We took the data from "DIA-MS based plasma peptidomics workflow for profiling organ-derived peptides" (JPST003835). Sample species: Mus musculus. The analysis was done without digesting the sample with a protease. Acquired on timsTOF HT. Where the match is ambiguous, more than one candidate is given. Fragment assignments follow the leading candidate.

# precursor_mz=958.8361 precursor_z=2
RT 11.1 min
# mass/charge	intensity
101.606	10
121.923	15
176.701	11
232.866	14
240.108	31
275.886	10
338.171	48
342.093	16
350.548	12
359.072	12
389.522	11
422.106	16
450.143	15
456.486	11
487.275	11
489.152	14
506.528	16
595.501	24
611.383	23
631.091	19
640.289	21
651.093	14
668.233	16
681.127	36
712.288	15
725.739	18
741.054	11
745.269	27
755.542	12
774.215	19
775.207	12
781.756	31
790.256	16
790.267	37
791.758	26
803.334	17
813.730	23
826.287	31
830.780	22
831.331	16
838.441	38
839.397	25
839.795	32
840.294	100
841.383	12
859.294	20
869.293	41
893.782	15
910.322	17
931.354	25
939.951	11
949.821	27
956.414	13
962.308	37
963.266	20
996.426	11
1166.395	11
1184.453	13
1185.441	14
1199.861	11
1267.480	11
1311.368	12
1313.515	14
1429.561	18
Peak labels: 338.171 -> y3, 839.397 -> y7, 1184.453 -> y10, 1313.515 -> y11, 489.152 -> b4, 963.266 -> b8, 668.233 -> b11^2, 725.739 -> b12^2, 790.256 -> b13^2, 839.795 -> b14^2, 342.093 -> b3-H2O, 781.756 -> b13-NH3^2, 830.780 -> b14-H2O^2, 859.294 -> b15-H2O^2, 949.821 -> prec-H2O^2
First choice: EDDEDEDDDKEDEVGY [99%]
Modifications: none
Share of listed intensity explained: 26%
Backbone bonds with an ion: 9 of 15
Protein's organism: Mus musculus
Observed mass: 1915.658 Da
Stretches of unproven order: E1-E4, K10-E11, G15-Y16